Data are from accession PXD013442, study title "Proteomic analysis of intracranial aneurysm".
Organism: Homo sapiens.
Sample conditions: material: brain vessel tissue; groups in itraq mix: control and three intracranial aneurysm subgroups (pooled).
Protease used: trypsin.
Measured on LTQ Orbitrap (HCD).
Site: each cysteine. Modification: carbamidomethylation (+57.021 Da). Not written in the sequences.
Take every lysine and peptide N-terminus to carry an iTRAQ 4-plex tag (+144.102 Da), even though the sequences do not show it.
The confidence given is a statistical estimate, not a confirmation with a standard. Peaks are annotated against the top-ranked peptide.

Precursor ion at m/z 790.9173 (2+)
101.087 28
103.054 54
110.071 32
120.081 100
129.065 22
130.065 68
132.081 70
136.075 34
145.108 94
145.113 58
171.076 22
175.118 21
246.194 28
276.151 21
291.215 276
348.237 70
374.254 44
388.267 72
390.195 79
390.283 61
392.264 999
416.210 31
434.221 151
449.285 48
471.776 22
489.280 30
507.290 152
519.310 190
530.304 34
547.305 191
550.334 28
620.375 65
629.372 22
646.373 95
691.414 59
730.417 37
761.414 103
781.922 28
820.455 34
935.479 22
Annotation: {"276.151": "b1", "291.215": "y1", "374.254": "y2-H2O", "392.264": "y2", "416.210": "b3-H2O", "434.221": "b3", "489.280": "y3-H2O", "507.290": "y3", "519.310": "a4", "547.305": "b4", "620.375": "y4", "646.373": "b5", "691.414": "y5", "781.922": "prec-H2O++", "820.455": "y6", "935.479": "y7"}
Putative peptide: MTGLVDEAIDTK
Chance of being right: 90%
Close rivals: nothing close
PTMs: only the fixed ones
Elemental formula: C62[13C]6H117N15[15N]2O23S
Intensity explained: 66%
Bond coverage: 10 of 11
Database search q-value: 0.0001
Organism: Homo sapiens
Observed mass: 1579.820 Da